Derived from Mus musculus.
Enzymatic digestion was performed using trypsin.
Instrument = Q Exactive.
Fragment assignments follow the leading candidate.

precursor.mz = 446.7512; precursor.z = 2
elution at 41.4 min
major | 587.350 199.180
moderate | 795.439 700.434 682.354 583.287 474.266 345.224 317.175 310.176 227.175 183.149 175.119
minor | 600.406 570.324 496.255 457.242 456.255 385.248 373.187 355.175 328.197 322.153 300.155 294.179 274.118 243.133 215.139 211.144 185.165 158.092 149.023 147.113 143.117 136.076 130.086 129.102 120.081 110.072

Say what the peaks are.
147.11 [y1] | 310.18 [y2] | 496.26 [y3] | 583.29 [y4] | 682.35 [y5] | 795.44 [y6] | 211.14 [b2] | 129.10 [y1-H2O] | 130.09 [y1-NH3] | 183.15 [a2] | 136.08 [immonium Y]

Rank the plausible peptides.
#1 PIVSWYK (almost certain)

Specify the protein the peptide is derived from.
Obscurin (Obscn, A2AAJ9), residues 6992 to 6998.